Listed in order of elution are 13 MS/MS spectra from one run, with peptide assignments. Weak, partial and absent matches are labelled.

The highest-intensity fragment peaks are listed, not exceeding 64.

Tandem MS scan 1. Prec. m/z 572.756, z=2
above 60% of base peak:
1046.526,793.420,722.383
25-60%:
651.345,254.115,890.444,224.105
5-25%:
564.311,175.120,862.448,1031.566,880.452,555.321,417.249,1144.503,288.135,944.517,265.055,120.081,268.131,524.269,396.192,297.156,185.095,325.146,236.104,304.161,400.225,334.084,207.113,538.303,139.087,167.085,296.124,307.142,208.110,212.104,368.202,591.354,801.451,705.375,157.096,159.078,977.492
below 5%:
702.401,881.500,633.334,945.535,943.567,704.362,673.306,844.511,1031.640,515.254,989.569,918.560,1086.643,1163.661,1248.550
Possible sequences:
  S[Phospho]PSAASFLER (confidence 99%)
Matched intensity: 53%
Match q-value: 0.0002
Explained peaks:
m/z 120.081: imm. F
m/z 159.078: internal-SA
m/z 175.120: y1
m/z 254.115: b3-H3PO4
m/z 265.055: b2
m/z 304.161: y2
m/z 325.146: b4-H3PO4
m/z 334.084: b3-H2O
m/z 396.192: b5-H3PO4
m/z 400.225: y3-NH3
m/z 417.249: y3
m/z 564.311: y4
m/z 633.334: y5-H2O
m/z 651.345: y5
m/z 704.362: y6-H2O
m/z 722.383: y6
m/z 793.420: y7
m/z 862.448: y8-H2O
m/z 880.452: y8
m/z 977.492: y9
m/z 1144.503: precursor

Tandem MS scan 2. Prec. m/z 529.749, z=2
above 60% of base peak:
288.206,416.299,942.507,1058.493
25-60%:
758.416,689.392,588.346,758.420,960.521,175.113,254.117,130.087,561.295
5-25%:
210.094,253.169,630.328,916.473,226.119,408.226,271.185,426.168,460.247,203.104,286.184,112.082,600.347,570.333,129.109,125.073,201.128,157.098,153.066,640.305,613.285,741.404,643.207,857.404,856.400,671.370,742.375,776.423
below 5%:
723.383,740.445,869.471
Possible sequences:
  TTS[Phospho]TGDLRK (confidence 95%)
Matched intensity: 38%
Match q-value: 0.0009
Explained peaks:
m/z 130.087: y1-NH3
m/z 203.104: b2
m/z 286.184: y2-NH3
m/z 416.299: y3
m/z 570.333: y5-H2O
m/z 588.346: y5
m/z 643.207: b6
m/z 689.392: y6
m/z 758.416: y7-H3PO4
m/z 856.400: y7
m/z 1058.493: precursor

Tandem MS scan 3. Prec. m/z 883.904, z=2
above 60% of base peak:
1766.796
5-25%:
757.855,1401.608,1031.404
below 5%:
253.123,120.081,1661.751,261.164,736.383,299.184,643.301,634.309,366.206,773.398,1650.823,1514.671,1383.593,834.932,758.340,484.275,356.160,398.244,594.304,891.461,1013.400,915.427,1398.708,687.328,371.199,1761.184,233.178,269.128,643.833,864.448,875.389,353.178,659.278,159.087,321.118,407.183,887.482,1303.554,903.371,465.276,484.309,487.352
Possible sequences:
  AGAS[Phospho]SSSFKQPSSVIFS (confidence 30%)
  AGASSSS[Phospho]FKQPSSVIFS (confidence 30%)
  AGASS[Phospho]SSFKQPSSVIFS (confidence 20%)
  AGASSS[Phospho]SFKQPSSVIFS (confidence 15%)
Localization is not certain.
Explained peaks (best match):
m/z 120.081: imm. F
m/z 253.123: y2
m/z 269.128: b4-H3PO4
m/z 356.160: b5-H3PO4
m/z 366.206: y3
m/z 465.276: y4
m/z 484.275: internal-PSSVI
m/z 736.383: y7
m/z 757.855: b15(2+)
m/z 834.932: precursor-H3PO4(2+)
m/z 864.448: y8
m/z 875.389: precursor-NH3(2+)
m/z 903.371: b9
m/z 1013.400: b10-H2O
m/z 1031.404: b10
m/z 1383.593: b14-H2O
m/z 1401.608: b14
m/z 1514.671: b15
m/z 1661.751: b16
m/z 1766.796: precursor

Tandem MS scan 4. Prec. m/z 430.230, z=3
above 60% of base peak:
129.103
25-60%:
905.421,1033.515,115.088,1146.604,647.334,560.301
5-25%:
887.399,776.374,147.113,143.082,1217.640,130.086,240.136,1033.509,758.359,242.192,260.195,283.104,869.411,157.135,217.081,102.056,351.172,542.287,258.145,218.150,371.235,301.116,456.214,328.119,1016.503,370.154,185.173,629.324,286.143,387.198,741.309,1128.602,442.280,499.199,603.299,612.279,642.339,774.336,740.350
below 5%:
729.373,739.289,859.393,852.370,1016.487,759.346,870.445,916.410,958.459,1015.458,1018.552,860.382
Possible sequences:
  AAIKEESEGNLK (confidence 99%)
Matched intensity: 69%
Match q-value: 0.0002
Explained peaks:
m/z 102.056: imm. E
m/z 115.088: a2
m/z 129.103: y1-H2O
m/z 130.086: y1-NH3
m/z 143.082: b2
m/z 147.113: y1
m/z 217.081: internal-ES
m/z 240.136: internal-KE-H2O
m/z 258.145: internal-KE
m/z 260.195: y2
m/z 542.287: y5-H2O
m/z 560.301: y5
m/z 629.324: y6-H2O
m/z 642.339: b6
m/z 647.334: y6
m/z 729.373: b7
m/z 758.359: y7-H2O
m/z 759.346: y7-NH3
m/z 776.374: y7
m/z 887.399: y8-H2O
m/z 905.421: y8
m/z 1016.487: y9-NH3
m/z 1033.515: y9
m/z 1128.602: y10-H2O
m/z 1146.604: y10
m/z 1217.640: y11

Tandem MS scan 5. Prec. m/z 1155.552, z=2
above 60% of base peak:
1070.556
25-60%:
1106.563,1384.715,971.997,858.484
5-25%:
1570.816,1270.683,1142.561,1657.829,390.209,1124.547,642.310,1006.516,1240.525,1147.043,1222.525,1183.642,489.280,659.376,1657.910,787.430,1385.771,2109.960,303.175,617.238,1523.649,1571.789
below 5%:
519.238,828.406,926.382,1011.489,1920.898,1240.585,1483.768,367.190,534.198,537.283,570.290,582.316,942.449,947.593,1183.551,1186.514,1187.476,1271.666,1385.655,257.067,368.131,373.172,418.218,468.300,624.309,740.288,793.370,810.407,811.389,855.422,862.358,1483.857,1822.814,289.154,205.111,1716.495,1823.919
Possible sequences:
  SIS[Phospho]PSTSSVNSLPDAQGLVSGAR (confidence 90%)
  S[Phospho]ISPSTSSVNSLPDAQGLVSGAR (confidence 10%)
Localization is not certain.
Matched intensity: 77%
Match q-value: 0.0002
Explained peaks (best match):
m/z 303.175: y3
m/z 373.172: internal-PSTS
m/z 390.209: y4
m/z 489.280: y5
m/z 534.198: b5-H2O
m/z 642.310: b7-H3PO4
m/z 659.376: y7
m/z 740.288: b7
m/z 787.430: y8
m/z 828.406: b9-H3PO4
m/z 858.484: y9
m/z 926.382: b9
m/z 942.449: b10-H3PO4
m/z 971.997: y20(2+)
m/z 1006.516: y21-H3PO4(2+)
m/z 1070.556: y11
m/z 1106.563: precursor-H3PO4(2+)
m/z 1142.561: b12-H3PO4
m/z 1147.043: precursor-NH3(2+)
m/z 1183.642: y12
m/z 1222.525: b12-H2O
m/z 1240.525: b12
m/z 1270.683: y13
m/z 1384.715: y14
m/z 1483.768: y15
m/z 1523.649: b15
m/z 1570.816: y16
m/z 1657.829: y17
m/z 1920.898: b19
m/z 2109.960: y21

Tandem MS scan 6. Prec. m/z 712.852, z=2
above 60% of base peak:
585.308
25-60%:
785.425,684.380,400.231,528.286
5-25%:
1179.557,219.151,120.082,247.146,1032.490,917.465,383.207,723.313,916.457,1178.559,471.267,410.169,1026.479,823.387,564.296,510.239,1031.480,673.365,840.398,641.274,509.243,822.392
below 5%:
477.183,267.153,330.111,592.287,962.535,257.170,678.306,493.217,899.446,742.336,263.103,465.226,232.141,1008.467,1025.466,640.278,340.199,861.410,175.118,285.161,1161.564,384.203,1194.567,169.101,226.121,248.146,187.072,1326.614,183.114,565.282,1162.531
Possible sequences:
  VFFDMTVGGAPAGR (confidence 99%)
Matched intensity: 71%
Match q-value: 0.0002
Explained peaks:
m/z 120.082: imm. F
m/z 175.118: y1
m/z 219.151: a2
m/z 232.141: y2
m/z 247.146: b2
m/z 263.103: internal-FD
m/z 383.207: y4-NH3
m/z 400.231: y4
m/z 410.169: internal-FFD
m/z 471.267: y5
m/z 509.243: b4
m/z 528.286: y6
m/z 585.308: y7
m/z 640.278: b5
m/z 684.380: y8
m/z 723.313: b6-H2O
m/z 785.425: y9
m/z 822.392: b7-H2O
m/z 840.398: b7
m/z 899.446: y10-NH3
m/z 916.457: y10
m/z 1025.466: b10
m/z 1031.480: y11
m/z 1178.559: y12

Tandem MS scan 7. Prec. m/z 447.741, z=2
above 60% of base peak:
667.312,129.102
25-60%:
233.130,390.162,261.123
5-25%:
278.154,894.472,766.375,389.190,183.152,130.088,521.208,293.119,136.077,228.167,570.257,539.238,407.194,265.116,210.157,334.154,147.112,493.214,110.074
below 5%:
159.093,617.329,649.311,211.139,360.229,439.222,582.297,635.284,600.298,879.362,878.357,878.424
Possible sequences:
  KVPYEMK (confidence 99%)
Matched intensity: 78%
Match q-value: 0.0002
Explained peaks:
m/z 129.102: y1-H2O
m/z 130.088: y1-NH3
m/z 136.077: imm. Y
m/z 147.112: y1
m/z 210.157: b2-H2O
m/z 228.167: b2
m/z 261.123: y2-NH3
m/z 278.154: y2
m/z 334.154: y5(2+)
m/z 389.190: y3-H2O
m/z 390.162: y3-NH3
m/z 407.194: y3
m/z 439.222: precursor-NH3(2+)
m/z 521.208: internal-PYEM
m/z 570.257: y4
m/z 600.298: b5-NH3
m/z 617.329: b5
m/z 649.311: y5-H2O
m/z 667.312: y5
m/z 766.375: y6
m/z 894.472: precursor

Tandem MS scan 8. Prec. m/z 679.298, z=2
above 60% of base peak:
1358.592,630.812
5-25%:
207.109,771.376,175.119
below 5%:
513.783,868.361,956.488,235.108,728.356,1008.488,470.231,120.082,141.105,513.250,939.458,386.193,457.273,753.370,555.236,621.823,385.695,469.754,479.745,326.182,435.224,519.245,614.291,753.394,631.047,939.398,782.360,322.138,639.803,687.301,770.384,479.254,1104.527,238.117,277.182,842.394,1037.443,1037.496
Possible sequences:
  SFSPAPTDS[Phospho]GRR (confidence 85%)
Matched intensity: 14%
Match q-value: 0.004
Explained peaks:
m/z 120.082: imm. F
m/z 175.119: y1
m/z 207.109: a2
m/z 235.108: b2
m/z 322.138: b3
m/z 385.695: y7-H3PO4(2+)
m/z 555.236: y4
m/z 770.384: y7-H3PO4
m/z 868.361: y7
m/z 939.398: y8

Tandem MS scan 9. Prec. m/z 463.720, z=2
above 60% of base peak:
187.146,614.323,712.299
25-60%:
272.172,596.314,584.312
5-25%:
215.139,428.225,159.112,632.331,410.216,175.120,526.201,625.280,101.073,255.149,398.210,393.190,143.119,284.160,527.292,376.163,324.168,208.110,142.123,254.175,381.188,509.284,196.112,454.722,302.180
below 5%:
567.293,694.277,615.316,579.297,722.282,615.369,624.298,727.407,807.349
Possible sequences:
  TLSVSS[Phospho]PR (confidence 80%)
  TLSVS[Phospho]SPR (confidence 15%)
Localization is not certain.
Explained peaks (best match):
m/z 175.120: y1
m/z 187.146: a2
m/z 215.139: b2
m/z 255.149: y2-NH3
m/z 272.172: y2
m/z 284.160: b3-H2O
m/z 428.225: y4-H3PO4
m/z 454.722: precursor-H2O(2+)
m/z 526.201: y4
m/z 527.292: y5-H3PO4
m/z 614.323: y6-H3PO4
m/z 625.280: y5
m/z 712.299: y6
m/z 727.407: y7-H3PO4

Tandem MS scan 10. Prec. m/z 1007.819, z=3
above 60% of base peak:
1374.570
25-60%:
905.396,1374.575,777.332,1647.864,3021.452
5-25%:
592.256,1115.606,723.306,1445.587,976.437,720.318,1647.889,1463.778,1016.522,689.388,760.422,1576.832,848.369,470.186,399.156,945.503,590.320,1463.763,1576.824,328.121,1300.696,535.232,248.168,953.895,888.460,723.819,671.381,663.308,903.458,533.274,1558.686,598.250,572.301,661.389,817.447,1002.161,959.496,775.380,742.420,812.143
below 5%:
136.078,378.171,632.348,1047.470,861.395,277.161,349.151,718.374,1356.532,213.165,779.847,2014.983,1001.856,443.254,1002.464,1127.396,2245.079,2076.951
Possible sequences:
  IVTEFVAGQAVGQYLAPDDAAGAGGAGGDDTK (confidence 99%)
Matched intensity: 66%
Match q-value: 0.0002
Explained peaks:
m/z 136.078: imm. Y
m/z 349.151: internal-GQY
m/z 443.254: b4
m/z 470.186: internal-PDDAA
m/z 535.232: y5
m/z 572.301: b5-H2O
m/z 590.320: b5
m/z 592.256: y6
m/z 661.389: a6
m/z 671.381: b6-H2O
m/z 689.388: b6
m/z 720.318: y8
m/z 723.306: y17(2+)
m/z 742.420: b7-H2O
m/z 760.422: b7
m/z 777.332: y9
m/z 779.847: y18(2+)
m/z 817.447: b8
m/z 848.369: y10
m/z 861.395: y19(2+)
m/z 905.396: y11
m/z 945.503: b9
m/z 976.437: y12
m/z 1002.161: precursor-NH3(3+)
m/z 1016.522: b10
m/z 1047.470: y13
m/z 1115.606: b11
m/z 1300.696: b13
m/z 1374.575: y16
m/z 1445.587: y17
m/z 1463.763: b14
m/z 1558.686: y18
m/z 1576.832: b15
m/z 1647.864: b16
m/z 2076.951: y23
m/z 2245.079: b23
m/z 3021.452: precursor

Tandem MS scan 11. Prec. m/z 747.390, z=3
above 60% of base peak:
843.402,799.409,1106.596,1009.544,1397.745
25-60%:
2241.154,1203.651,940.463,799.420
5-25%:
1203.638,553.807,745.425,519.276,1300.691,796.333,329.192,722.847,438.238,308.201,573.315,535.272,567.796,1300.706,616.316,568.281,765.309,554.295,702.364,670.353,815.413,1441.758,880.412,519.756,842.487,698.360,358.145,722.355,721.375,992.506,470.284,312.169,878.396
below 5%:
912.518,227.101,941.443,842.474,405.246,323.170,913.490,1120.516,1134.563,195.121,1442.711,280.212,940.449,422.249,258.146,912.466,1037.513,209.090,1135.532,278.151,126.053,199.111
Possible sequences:
  KEPT[Phospho]PPLPPPPPLPEMIPGR (confidence 99%)
Matched intensity: 65%
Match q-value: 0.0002
Explained peaks:
m/z 209.090: internal-EP-H2O
m/z 227.101: internal-EP
m/z 258.146: b2
m/z 312.169: y3-NH3
m/z 329.192: y3
m/z 358.145: internal-PEM
m/z 405.246: internal-PPLP
m/z 438.238: b4-H3PO4
m/z 553.807: y10(2+)
m/z 568.281: internal-PLPEM
m/z 573.315: y5
m/z 616.316: b11(2+)
m/z 702.364: y6
m/z 721.375: b13(2+)
m/z 745.425: b7-H3PO4
m/z 799.409: y7
m/z 842.474: b8-H3PO4
m/z 843.402: b7
m/z 940.449: b8
m/z 992.506: y9-NH3
m/z 1009.544: y9
m/z 1037.513: b9
m/z 1106.596: y10
m/z 1134.563: b10
m/z 1203.651: y11
m/z 1300.706: y12
m/z 1397.745: y13
m/z 1441.758: b13

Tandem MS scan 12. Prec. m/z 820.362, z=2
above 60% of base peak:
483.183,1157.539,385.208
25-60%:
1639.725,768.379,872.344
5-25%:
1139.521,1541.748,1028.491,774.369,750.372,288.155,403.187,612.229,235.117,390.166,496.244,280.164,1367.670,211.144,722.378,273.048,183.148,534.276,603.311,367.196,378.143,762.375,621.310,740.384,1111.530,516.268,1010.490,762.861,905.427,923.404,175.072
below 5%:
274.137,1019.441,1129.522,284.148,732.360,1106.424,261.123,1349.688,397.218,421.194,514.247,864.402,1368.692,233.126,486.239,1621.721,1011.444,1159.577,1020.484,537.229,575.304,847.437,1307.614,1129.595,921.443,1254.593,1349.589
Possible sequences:
  HPWLSFPYEPISS[Phospho] (confidence 50%)
  HPWLSFPYEPIS[Phospho]S (confidence 50%)
Localization is not certain.
Explained peaks (best match):
m/z 175.072: y2-H3PO4
m/z 183.148: internal-PI-CO
m/z 211.144: internal-PI
m/z 233.126: internal-PY-CO
m/z 235.117: b2
m/z 261.123: internal-PY
m/z 273.048: y2
m/z 288.155: y3-H3PO4
m/z 385.208: y4-H3PO4
m/z 390.166: internal-PYE
m/z 397.218: internal-PWL
m/z 403.187: b3-H2O
m/z 421.194: b3
m/z 483.183: y4
m/z 514.247: y5-H3PO4
m/z 516.268: b4-H2O
m/z 534.276: b4
m/z 537.229: internal-FPYE
m/z 603.311: b5-H2O
m/z 612.229: y5
m/z 621.310: b5
m/z 740.384: a6
m/z 750.372: b6-H2O
m/z 768.379: b6
m/z 774.369: y7-H3PO4
m/z 847.437: b7-H2O
m/z 872.344: y7
m/z 921.443: y8-H3PO4
m/z 1010.490: b8-H2O
m/z 1028.491: b8
m/z 1106.424: y9
m/z 1139.521: b9-H2O
m/z 1157.539: b9
m/z 1254.593: b10
m/z 1307.614: y11-H3PO4
m/z 1349.688: b11-H2O
m/z 1367.670: b11

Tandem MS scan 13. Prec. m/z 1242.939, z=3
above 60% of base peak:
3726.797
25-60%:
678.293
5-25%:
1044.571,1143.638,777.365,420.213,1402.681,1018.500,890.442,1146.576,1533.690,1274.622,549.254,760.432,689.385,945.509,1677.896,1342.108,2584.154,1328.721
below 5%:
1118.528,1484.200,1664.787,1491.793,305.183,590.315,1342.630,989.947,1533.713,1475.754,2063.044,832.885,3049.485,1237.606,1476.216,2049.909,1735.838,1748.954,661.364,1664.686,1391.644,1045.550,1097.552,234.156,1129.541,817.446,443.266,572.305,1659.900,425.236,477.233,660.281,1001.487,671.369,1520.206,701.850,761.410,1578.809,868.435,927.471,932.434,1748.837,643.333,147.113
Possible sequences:
  IVTEFVAGQVVGQYSVADQAMMQQQQLVEEDASK (confidence 99%)
Matched intensity: 89%
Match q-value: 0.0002
Explained peaks:
m/z 147.113: y1
m/z 305.183: y3
m/z 420.213: y4
m/z 425.236: b4-H2O
m/z 477.233: internal-VTEF
m/z 549.254: y5
m/z 572.305: b5-H2O
m/z 590.315: b5
m/z 660.281: y6-H2O
m/z 671.369: b6-H2O
m/z 678.293: y6
m/z 689.385: b6
m/z 701.850: y12(2+)
m/z 760.432: b7
m/z 777.365: y7
m/z 817.446: b8
m/z 832.885: y14(2+)
m/z 890.442: y8
m/z 932.434: y16(2+)
m/z 945.509: b9
m/z 989.947: y17(2+)
m/z 1001.487: y9-NH3
m/z 1018.500: y9
m/z 1044.571: b10
m/z 1118.528: y20(2+)
m/z 1129.541: y10-NH3
m/z 1143.638: b11
m/z 1146.576: y10
m/z 1274.622: y11
m/z 1328.721: b13
m/z 1342.108: y24(2+)
m/z 1391.644: y25(2+)
m/z 1402.681: y12
m/z 1484.200: y27(2+)
m/z 1491.793: b14
m/z 1533.713: y13
m/z 1578.809: b15
m/z 1659.900: b16-H2O
m/z 1664.787: y14
m/z 1677.896: b16
m/z 1748.837: y32-H2O(2+)
m/z 1748.954: b17
m/z 2049.909: y18
m/z 2063.044: b20
m/z 2584.154: y23
m/z 3049.485: b28
m/z 3726.797: precursor

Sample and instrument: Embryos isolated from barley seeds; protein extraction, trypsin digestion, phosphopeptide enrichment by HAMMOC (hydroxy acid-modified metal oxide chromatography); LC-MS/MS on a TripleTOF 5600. Experimental condition: organism: Hordeum vulgare; material: seed embryo; extract: phosphopeptide enrichment (HAMMOC). Proteins were cut into peptides with trypsin. Mass spectrometer: TripleTOF 5600.